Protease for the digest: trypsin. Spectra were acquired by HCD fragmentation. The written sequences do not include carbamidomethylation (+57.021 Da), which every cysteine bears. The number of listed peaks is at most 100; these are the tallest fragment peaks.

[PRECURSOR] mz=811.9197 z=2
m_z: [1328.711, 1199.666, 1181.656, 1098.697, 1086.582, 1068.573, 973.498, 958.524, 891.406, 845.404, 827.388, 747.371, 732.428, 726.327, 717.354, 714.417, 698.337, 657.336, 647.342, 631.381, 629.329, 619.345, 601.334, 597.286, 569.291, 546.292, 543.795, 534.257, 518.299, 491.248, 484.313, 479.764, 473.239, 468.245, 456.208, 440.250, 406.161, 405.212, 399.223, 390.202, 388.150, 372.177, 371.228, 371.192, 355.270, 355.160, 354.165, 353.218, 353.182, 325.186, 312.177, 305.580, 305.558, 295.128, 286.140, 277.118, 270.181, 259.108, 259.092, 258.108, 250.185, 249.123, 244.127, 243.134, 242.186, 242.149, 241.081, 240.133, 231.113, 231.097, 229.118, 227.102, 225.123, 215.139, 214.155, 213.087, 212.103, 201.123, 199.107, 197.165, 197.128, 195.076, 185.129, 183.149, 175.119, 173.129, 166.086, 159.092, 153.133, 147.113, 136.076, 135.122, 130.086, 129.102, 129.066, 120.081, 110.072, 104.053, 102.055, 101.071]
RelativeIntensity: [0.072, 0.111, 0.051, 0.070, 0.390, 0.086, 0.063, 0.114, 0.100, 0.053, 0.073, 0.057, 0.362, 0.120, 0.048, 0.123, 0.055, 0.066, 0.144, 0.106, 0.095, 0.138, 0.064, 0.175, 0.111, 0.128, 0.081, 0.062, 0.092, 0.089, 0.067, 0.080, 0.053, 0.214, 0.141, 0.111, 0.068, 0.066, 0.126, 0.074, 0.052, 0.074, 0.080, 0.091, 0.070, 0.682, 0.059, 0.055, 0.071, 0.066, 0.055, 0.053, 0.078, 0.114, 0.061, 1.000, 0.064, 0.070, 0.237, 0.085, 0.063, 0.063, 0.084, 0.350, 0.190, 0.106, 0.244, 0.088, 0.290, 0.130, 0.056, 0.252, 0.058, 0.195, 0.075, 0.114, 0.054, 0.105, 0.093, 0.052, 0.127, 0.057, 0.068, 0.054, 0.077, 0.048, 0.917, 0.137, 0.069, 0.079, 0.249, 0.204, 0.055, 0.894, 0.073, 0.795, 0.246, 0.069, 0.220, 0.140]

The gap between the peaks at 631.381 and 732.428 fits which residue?
Difference 101.047, in line with threonine (T) (residue mass 101.048).

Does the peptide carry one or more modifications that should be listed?
The answer is no.

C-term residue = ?
F = phenylalanine.

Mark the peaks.
277.118 -> y2-H2O, 166.086 -> y1, 120.081 -> Imm-F, 355.160 -> int PEQ, 1086.582 -> b9, 732.428 -> b6, 102.055 -> Imm-E, 468.245 -> int PEQI, 242.186 -> b2, 597.286 -> int PEQIE, 456.208 -> int TPEQ, 101.071 -> Imm-Q, 714.417 -> b6-H2O, 726.327 -> int PEQIEE, 295.128 -> y2, 958.524 -> b8, 1199.666 -> b10, 631.381 -> b5, 891.406 -> y7, 518.299 -> int KIEF, 371.192 -> int EQI, 491.248 -> int IEFT, 1068.573 -> b9-H2O, 543.795 -> b9++, 371.228 -> int KIE, 479.764 -> b8++, 372.177 -> int IEE, 390.202 -> int IEF, 1328.711 -> b11, 353.182 -> int EQI-H2O, 355.270 -> b3, 406.161 -> y3-H2O, 484.313 -> b4, 354.165 -> int IEE-H2O, 353.218 -> int KIE-H2O, 1181.656 -> b10-H2O

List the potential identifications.
IKIEFTPEQIEEF
Certainty: 0.99